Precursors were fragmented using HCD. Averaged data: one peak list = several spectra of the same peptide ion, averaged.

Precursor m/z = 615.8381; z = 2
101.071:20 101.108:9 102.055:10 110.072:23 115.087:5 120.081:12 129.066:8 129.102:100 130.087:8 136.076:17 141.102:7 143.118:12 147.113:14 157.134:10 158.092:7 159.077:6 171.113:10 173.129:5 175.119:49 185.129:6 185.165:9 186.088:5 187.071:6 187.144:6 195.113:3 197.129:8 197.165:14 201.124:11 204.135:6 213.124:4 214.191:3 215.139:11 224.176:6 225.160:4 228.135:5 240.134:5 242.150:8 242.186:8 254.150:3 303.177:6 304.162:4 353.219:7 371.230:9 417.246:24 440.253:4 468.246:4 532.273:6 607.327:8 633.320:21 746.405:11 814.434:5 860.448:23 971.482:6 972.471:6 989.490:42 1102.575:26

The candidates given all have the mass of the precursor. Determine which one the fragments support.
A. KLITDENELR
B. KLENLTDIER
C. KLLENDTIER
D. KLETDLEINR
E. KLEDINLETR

It's B: KLENLTDIER. Matched b and y ions by option: 6 for A, 12 for B, 8 for C, 6 for D and 6 for E.

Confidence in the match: very strong
Peak annotations:
y1 175.119
y2 304.162
y3 417.246
y4 532.273
y5 633.320
y6 746.405
y7 860.448
y8 989.490
y9 1102.575
b2 242.186
b3 371.230
b7 814.434
y1-NH3 158.092
y8-H2O 971.482
y8-NH3 972.471
b2-H2O 224.176
b2-NH3 225.160
b3-H2O 353.219
b4-NH3 468.246
a1 101.108
a2 214.191
precursor-NH3^2 607.327
internal LT-CO 187.144
internal LT-H2O 197.129
internal LT 215.139
internal NL 228.135
Imm-E 102.055